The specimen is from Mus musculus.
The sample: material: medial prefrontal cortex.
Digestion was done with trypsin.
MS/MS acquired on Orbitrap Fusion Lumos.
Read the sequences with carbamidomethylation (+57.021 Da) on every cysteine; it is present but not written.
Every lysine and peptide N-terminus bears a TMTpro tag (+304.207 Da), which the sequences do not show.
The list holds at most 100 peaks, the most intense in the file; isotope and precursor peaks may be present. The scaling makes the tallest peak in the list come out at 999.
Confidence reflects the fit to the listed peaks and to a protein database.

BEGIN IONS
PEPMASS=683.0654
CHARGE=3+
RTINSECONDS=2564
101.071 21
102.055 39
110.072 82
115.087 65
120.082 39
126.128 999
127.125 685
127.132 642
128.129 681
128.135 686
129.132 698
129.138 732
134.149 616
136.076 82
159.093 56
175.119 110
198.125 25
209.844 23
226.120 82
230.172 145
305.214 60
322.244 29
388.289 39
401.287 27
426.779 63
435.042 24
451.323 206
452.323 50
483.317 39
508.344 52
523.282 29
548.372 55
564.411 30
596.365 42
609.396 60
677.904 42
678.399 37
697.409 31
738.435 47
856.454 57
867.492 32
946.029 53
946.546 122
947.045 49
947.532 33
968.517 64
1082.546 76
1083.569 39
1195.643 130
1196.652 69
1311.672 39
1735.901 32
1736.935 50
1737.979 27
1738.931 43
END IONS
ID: KDLPEYYELIR (prob. 99%)
Molecular formula: C83[13C]14H153N17[15N]4O26
Calculated mass: 2046.1647 Da
Explained intensity: 78%
Cleavages seen: 6 of 10
Source protein: SWI/SNF-related matrix-associated actin-dependent regulator of chromatin subfamily A member 2 (Smarca2, Q6DIC0)
Neutral mass: 2046.174 Da
Residues the ladder does not order: K1-D2, P4-E5, Y7-E8
Fragment ions:
175.119  y1 +R
401.287  y3 +LI
856.454  y6 +YYE
1082.546  y8 +PE
1195.643  y9 +L
426.779  b2^2 +KD
483.317  b3^2 +L
596.365  b5^2 +PE
677.904  b6^2 +Y
102.055  immonium E
136.076  immonium Y
305.214  whole tag
126.128  tag reporter
127.125  tag reporter
127.132  tag reporter
128.129  tag reporter
128.135  tag reporter
129.132  tag reporter
129.138  tag reporter
134.149  tag reporter
1196.652  y9 13C